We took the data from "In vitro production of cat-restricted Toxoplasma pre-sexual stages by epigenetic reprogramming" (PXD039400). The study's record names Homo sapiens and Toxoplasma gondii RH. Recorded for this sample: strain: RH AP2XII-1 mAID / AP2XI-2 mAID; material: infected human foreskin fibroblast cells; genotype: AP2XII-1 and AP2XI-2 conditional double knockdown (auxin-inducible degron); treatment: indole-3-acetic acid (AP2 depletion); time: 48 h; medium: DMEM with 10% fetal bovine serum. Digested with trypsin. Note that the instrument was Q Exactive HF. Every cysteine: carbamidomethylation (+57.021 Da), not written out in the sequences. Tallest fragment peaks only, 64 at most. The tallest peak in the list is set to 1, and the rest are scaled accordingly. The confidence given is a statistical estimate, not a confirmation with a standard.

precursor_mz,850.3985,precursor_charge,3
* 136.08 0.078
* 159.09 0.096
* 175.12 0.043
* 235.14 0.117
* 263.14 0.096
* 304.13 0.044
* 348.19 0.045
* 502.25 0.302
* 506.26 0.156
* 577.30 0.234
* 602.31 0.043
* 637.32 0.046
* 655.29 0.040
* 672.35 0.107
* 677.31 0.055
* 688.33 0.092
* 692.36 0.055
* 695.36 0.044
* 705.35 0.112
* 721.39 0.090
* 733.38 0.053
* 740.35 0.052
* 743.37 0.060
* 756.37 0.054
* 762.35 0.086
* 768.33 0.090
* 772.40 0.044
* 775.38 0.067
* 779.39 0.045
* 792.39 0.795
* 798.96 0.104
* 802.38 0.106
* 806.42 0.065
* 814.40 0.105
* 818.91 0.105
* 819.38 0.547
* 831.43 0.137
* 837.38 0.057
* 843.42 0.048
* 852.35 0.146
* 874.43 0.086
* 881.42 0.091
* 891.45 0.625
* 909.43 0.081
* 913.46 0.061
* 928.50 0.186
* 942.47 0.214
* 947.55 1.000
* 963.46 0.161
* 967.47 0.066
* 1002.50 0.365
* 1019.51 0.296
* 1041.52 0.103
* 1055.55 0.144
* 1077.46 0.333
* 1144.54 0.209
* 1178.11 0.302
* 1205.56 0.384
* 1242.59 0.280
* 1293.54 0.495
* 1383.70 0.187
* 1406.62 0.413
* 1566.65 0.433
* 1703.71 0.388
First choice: YVILDEIHCISEEEGGSQWER
Assignment confidence: 0.99
Modified residues: only the fixed ones; Chemical formula: C110H165N29O39S; Theoretical neutral mass: 2548.1540 Da; Precursor mass error: +7.7 ppm; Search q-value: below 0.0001; Observed mass: 2548.174 Da; Residues the ladder does not order: Y1-V2, I3-E6, S11-E12, G16-E20
Fragment matches:
136.08 → imm(Y)
159.09 → imm(W)
175.12 → y(1)
235.14 → a(2)
263.14 → b(2)
733.38 → b(6)
762.35 → y(6)
819.38 → y(7)
852.35 → y(14)^2
1077.46 → y(9)
1293.54 → y(11)
1406.62 → y(12)
1566.65 → y(13)
1703.71 → y(14)
Probably co-isolated: YASILQGYSSSWWQVSQAGTSNK (3+), giving y(3) 348.19, y(5) 506.26, y(6) 577.30, y(8) 792.39, y(9) 891.45, y(10) 1019.51